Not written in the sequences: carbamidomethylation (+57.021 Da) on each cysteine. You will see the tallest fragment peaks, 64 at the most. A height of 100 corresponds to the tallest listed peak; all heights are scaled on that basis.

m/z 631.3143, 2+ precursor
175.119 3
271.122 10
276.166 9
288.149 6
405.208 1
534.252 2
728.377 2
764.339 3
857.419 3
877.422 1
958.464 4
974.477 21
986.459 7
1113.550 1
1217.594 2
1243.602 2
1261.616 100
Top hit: MRPLTEEETR
Posterior probability: 0.99
Calculated mass: 1260.6132 Da
Precursor error: +0.6 ppm
Intensity explained: 97%
Bond coverage: 7 of 9
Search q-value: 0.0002
Neutral mass: 1260.614 Da
Assigned peaks:
- 175.119: y1
- 271.122: b2-NH3
- 276.166: y2
- 288.149: b2
- 405.208: y3
- 534.252: y4
- 728.377: b6
- 764.339: y6
- 857.419: b7
- 877.422: y7
- 958.464: a8
- 974.477: y8
- 986.459: b8
- 1113.550: y9-NH3
- 1261.616: parent

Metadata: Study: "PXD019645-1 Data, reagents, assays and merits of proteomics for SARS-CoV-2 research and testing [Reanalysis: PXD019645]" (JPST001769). Protein cleavage by trypsin. The mass spectrometer was Orbitrap Fusion Lumos.